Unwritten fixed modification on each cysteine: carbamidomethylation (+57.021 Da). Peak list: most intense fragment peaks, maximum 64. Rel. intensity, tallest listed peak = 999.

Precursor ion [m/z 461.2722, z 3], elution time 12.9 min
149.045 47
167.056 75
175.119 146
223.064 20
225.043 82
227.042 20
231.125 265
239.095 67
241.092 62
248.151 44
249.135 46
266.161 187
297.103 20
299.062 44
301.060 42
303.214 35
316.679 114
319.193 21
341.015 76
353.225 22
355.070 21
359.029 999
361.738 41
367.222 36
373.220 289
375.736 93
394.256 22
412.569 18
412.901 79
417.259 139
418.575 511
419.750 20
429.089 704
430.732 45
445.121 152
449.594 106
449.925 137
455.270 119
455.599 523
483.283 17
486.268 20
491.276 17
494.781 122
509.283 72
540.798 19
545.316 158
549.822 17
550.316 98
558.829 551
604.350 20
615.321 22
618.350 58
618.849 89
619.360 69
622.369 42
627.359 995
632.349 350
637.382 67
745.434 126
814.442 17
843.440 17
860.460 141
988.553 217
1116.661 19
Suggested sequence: KHKKDISQNKR
Confidence in the match: confident
Modified residues: none
Error: -0.2 ppm
Backbone bonds with an ion: 10 of 10
Measured neutral mass: 1380.795 Da
Peaks accounted for: y1 = 175.119, b2-H2O = 248.151, b2-NH3 = 249.135, b2 = 266.161, y2 = 303.214, y5^2 = 316.679, b5^2 = 319.193, b6-NH3^2 = 367.222, y6^2 = 373.220, b6^2 = 375.736, b3 = 394.256, y3 = 417.259, y10^3 = 418.575, y7^2 = 430.732, prec-H2O^3 = 455.270, prec-NH3^3 = 455.599, b8^2 = 483.283, y8-NH3^2 = 486.268, y8^2 = 494.781, int(HKKD) = 509.283, y4 = 545.316, y9-H2O^2 = 549.822, y9-NH3^2 = 550.316, y9^2 = 558.829, b10^2 = 604.350, y5-NH3 = 615.321, y10-H2O^2 = 618.350, y10-NH3^2 = 618.849, y10^2 = 627.359, y5 = 632.349, b5 = 637.382, y6 = 745.434, y7-NH3 = 843.440, y7 = 860.460, y8 = 988.553, y9 = 1116.661

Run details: The sample originates from Homo sapiens. The sample: strain: HEK293T; material: virus-like particles; genotype: GAG-unrelated bait (control). Protein digestion was performed with trypsin. Tandem mass spectra were obtained by HCD.